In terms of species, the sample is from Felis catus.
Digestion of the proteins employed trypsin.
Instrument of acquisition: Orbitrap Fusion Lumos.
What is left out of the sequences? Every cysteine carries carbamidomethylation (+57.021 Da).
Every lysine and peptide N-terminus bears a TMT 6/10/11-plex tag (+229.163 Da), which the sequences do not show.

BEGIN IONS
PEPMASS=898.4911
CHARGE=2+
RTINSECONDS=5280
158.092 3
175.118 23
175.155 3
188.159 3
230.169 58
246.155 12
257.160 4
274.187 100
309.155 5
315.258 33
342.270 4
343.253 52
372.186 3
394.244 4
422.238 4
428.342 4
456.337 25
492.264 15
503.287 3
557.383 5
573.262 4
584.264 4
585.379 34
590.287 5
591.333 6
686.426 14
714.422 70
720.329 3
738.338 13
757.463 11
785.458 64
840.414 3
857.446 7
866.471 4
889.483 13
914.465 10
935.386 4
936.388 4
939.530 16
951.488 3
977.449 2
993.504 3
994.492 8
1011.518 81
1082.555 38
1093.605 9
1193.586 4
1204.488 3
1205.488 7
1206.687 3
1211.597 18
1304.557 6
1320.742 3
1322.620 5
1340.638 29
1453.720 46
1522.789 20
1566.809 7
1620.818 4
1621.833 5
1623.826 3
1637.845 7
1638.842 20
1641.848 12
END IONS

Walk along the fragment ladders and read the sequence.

Precursor at m/z 898.4911 and 2+, hence neutral mass 1794.968 Da.

y ladder, starting at 19.018 for water plus a proton, read from the C-terminus:
y1 175.118: +156.100 = R
y2 274.187: +99.069 = V
y 590.287: +316.100 = a gap that this step does not resolve
y 857.446: +267.159 = a gap that this step does not resolve
y 914.465: +57.019 = G
y 1011.518: +97.053 = P
y 1082.555: +71.037 = A
y 1211.597: +129.042 = E
y 1340.638: +129.041 = E
y 1453.720: +113.082 = L/I
Remainder from the last y ion to MH+: 342.25 = L/I with the terminal +229.16

Take a proton (1.007) as the start and read the b series from the N-terminus:
b1 343.253: +342.246 = L/I with the terminal +229.16
b2 456.337: +113.084 = L/I
b3 585.379: +129.042 = E
b4 714.422: +129.043 = E
b5 785.458: +71.036 = A
b7 939.530: +154.072 = tentatively G + P, order unknown
b9 1093.605: +154.075 = tentatively G + P, order unknown
b10 1206.687: +113.082 = L/I
b11 1320.742: +114.055 = N
b13 1522.789: +202.047 = tentatively D + S, order unknown
Remainder from the last b ion to MH+ minus water: 255.18 = tentatively R + V, order unknown

From these steps alone: LLEEAPG(154.075 Da)LN(202.047 Da)VR. Each L may be isoleucine.

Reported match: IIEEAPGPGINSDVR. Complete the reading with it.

The gap of 154.075 is PG, calculated 154.074.
The gap of 202.047 is SD, calculated 202.059.
Its calculated mass is 1794.968 Da, and the precursor gives 1794.968.

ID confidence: very high
Peak assignments:
274.187: y(2)+
1011.518: y(10)+
714.422: b(4)+
785.458: b(5)+
230.169: tag ion
343.253: b(1)+
1453.720: y(14)+
1082.555: y(11)+
585.379: b(3)+
315.258: a(1)+
1340.638: y(13)+
456.337: b(2)+
175.118: y(1)+
1522.789: b(13)+
1211.597: y(12)+
939.530: b(7)+
686.426: a(4)+
889.483: precursor-H2O++
757.463: a(5)+
914.465: y(9)+
1093.605: b(9)+
994.492: y(10)-NH3+
857.446: y(8)+
557.383: a(3)+
1322.620: y(13)-H2O+
309.155: internal PGPG
590.287: y(5)+
257.160: y(2)-NH3+
584.264: internal PGINSD
1193.586: y(12)-H2O+
422.238: internal PGPGI
428.342: a(2)+
573.262: y(5)-NH3+
1320.742: b(11)+
1206.687: b(10)+
993.504: y(10)-H2O+
158.092: y(1)-NH3+
372.186: y(3)-NH3+
840.414: y(8)-NH3+